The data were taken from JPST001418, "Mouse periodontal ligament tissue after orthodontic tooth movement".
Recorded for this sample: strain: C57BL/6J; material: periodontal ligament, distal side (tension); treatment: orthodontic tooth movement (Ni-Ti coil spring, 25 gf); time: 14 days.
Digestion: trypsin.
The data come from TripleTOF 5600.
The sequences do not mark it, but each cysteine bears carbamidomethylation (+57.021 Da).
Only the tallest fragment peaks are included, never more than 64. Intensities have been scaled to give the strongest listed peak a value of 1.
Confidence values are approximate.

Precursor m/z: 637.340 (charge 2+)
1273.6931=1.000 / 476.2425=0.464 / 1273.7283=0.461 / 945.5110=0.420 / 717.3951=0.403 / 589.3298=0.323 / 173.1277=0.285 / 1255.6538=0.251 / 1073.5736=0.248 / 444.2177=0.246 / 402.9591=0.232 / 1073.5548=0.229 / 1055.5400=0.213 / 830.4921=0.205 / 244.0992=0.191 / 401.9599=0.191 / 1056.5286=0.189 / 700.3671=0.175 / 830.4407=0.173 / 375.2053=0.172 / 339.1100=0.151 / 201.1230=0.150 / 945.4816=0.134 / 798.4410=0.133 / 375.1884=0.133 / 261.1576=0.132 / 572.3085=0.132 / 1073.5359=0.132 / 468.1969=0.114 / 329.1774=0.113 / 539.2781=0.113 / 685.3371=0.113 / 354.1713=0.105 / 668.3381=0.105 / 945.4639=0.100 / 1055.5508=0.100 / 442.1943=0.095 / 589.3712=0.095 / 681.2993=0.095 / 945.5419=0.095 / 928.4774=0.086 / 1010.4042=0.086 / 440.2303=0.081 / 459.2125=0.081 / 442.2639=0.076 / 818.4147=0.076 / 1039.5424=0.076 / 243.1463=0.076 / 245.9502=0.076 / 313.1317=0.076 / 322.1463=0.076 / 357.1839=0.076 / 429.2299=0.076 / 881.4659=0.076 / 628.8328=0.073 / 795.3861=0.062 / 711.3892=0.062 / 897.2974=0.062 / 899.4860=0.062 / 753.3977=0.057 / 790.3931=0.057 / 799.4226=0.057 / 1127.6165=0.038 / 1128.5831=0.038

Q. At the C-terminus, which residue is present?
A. It is lysine (K).

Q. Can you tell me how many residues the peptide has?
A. 11 residues in total.

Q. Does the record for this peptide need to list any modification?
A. No, there is none to report.

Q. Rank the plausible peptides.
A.
- SLQDLQLTNNK, 0.99

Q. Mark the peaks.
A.
- y2, 261.16
- y3, 375.21
- y4, 476.24
- y5, 589.33
- y6, 717.40
- y8, 945.51
- y9, 1073.55
- b2, 201.12
- b3, 329.18
- b4, 444.22
- b7, 798.44
- b8, 899.49
- y2-18, 243.15
- y4-17, 459.21
- y5-17, 572.31
- y6-17, 700.37
- y8-17, 928.48
- y9-18, 1055.55
- y9-17, 1056.53
- b5-18, 539.28
- b6-17, 668.34
- b8-18, 881.47
- a2, 173.13
- precursor-17(2+), 628.83

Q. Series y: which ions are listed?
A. y2, y3, y4, y5, y6, y8 and y9.

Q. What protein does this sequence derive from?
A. Lumican (Lum, P51885), residues 138 to 148.